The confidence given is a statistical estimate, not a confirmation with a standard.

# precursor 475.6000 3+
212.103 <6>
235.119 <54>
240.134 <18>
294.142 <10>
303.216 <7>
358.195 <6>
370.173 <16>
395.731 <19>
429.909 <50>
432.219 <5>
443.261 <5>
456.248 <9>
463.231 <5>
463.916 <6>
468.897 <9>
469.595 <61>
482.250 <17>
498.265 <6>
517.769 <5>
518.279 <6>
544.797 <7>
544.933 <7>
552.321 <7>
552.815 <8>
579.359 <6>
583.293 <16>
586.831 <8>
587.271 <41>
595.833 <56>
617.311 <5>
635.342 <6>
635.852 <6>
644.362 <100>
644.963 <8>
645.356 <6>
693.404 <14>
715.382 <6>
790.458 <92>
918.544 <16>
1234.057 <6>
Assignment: HPSGQKPNYIKR (confidence 99%)
Formula: C63H101N21O17; Theoretical neutral mass: 1423.7684 Da; Precursor mass error: +6.8 ppm; Share of listed intensity explained: 72%; Order not fixed by the main ion series: G4-Q5, Y9-I10, K11-R12
Explained peaks: 303.216 (y2), 579.359 (y4), 693.404 (y5), 790.458 (y6), 395.731 (y6^2), 918.544 (y7), 552.321 (y9^2), 595.833 (y10^2), 644.362 (y11^2), 429.909 (y11^3), 235.119 (b2), 586.831 (y10-H2O^2), 635.852 (y11-NH3^2), 617.311 (b6-H2O), 469.595 (precursor-H2O^3), 212.103 (internal-PN), 370.173 (internal-PSGQ), 498.265 (internal-PSGQK)

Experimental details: The biological material was derived from Homo sapiens. Recorded for this sample: material: exosomes (extracellular vesicles) from AML blasts; clinical group: acute myeloid leukemia; method: LC-MS/MS, Q Exactive. Fragmentation technique: HCD.